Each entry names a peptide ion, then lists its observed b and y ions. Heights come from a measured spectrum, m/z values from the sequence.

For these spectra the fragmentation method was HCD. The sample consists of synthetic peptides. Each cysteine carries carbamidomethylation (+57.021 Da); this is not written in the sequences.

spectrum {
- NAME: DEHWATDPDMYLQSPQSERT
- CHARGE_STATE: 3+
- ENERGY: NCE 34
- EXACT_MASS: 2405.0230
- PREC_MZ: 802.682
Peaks
[120.066, 140] = y1
[276.167, 360] = y2
[359.180, 285] = y6(2+)
[382.136, 670] = b3
[402.696, 85] = y7(2+)
[405.209, 125] = y3
[492.241, 277] = y4
[534.207, 118] = b9(2+)
[568.215, 413] = b4
[599.727, 106] = b10(2+)
[620.300, 180] = y5
[639.252, 283] = b5
[717.353, 1000] = y6
[740.300, 154] = b6
[804.385, 846] = y7
[855.327, 654] = b7
[932.443, 655] = y8
[1045.527, 245] = y9
[1067.406, 548] = b9
[1198.447, 302] = b10
}

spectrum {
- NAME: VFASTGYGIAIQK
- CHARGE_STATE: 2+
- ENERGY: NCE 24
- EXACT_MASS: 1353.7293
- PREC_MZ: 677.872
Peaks
[147.113, 87] = y1
[247.144, 1000] = b2
[275.171, 190] = y2
[318.181, 405] = b3
[388.255, 112] = y3
[405.213, 97] = b4
[425.245, 5] = y8(2+)
[459.293, 270] = y4
[475.769, 40] = y9(2+)
[506.261, 37] = b5
[519.285, 24] = y10(2+)
[554.803, 64] = y11(2+)
[563.282, 43] = b6
[572.377, 48] = y5
[628.338, 130] = y12(2+)
[629.398, 330] = y6
[726.346, 34] = b7
[783.367, 17] = b8
[792.461, 200] = y7
[849.483, 598] = y8
[896.451, 35] = b9
[950.531, 354] = y9
[967.488, 41] = b10
[1037.563, 588] = y10
[1080.572, 34] = b11
[1108.600, 996] = y11
[1208.631, 16] = b12
[1255.668, 62] = y12
}

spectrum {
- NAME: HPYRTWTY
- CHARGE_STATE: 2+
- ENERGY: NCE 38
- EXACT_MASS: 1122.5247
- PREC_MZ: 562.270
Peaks
[182.081, 408] = y1
[235.119, 294] = b2
[283.129, 99] = y2
[328.169, 22] = b5(2+)
[421.209, 54] = b6(2+)
[471.733, 143] = b7(2+)
[493.740, 28] = y7(2+)
[554.283, 9] = b4
[655.331, 10] = b5
[726.357, 119] = y5
[841.410, 9] = b6
[889.420, 208] = y6
[942.458, 85] = b7
[986.473, 1000] = y7
}

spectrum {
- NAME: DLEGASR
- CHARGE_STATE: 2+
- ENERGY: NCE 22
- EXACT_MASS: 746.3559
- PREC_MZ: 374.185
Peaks
[175.119, 150] = y1
[229.118, 367] = b2
[262.151, 32] = y2
[316.672, 22] = y6(2+)
[333.188, 24] = y3
[358.161, 30] = b3
[390.210, 575] = y4
[519.252, 1000] = y5
}

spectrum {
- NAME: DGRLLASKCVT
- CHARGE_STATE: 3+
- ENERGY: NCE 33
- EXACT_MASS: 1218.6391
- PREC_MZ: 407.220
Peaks
[120.066, 924] = y1
[165.082, 46] = b3(2+)
[173.056, 16] = b2
[219.134, 25] = y2
[221.624, 24] = b4(2+)
[278.166, 47] = b5(2+)
[313.685, 13] = b6(2+)
[329.157, 936] = b3
[357.201, 15] = b7(2+)
[379.165, 158] = y3
[421.248, 28] = b8(2+)
[442.241, 1000] = b4
[501.263, 375] = b9(2+)
[507.260, 129] = y4
[550.798, 75] = b10(2+)
[552.813, 17] = y10(2+)
[555.325, 820] = b5
[594.292, 292] = y5
[626.362, 258] = b6
[665.329, 210] = y6
[713.394, 190] = b7
[841.489, 217] = b8
}